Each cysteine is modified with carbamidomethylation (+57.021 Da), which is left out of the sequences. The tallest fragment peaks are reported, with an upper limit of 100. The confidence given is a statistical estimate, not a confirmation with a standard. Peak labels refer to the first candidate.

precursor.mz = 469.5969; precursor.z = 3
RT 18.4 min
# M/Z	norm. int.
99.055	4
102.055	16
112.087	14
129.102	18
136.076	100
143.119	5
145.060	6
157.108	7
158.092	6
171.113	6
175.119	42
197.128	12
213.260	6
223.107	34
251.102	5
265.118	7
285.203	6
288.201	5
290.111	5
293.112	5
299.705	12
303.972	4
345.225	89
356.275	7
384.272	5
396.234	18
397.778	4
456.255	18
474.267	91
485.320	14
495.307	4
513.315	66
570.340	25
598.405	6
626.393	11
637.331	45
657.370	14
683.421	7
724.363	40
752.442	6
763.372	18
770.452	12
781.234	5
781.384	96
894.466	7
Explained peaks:
136.076	immonium Y
781.384	y_7
474.267	y_4
345.225	y_3
513.315	b_4
637.331	y_5
175.119	y_1
724.363	y_6
223.107	int SY-CO
763.372	y_7-H2O
456.255	y_4-H2O
102.055	immonium E
485.320	a_4
112.087	immonium R-NH3
770.452	b_7
626.393	b_5
683.421	b_6
356.275	a_3
157.108	y_1-H2O
265.118	int YE-CO
894.466	y_8
598.405	a_5
145.060	int GS
158.092	y_1-NH3
285.203	b_2
171.113	int IG
752.442	b_7-H2O
288.201	y_2
384.272	b_3
293.112	int YE
143.119	int IG-CO
251.102	int SY
495.307	b_4-H2O
Ranking: {"RKVEIGSYEGIR": 0.75, "RKVEIGSYEGLR": 0.25}
These differ only by I and L, which have the same mass.
Neutral mass: 1405.769 Da

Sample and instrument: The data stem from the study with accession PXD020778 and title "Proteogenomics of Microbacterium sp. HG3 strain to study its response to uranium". Species of origin: Microbacterium sp. The sample: strain: HG3. Proteolytic enzyme: trypsin. The data come from Q Exactive HF.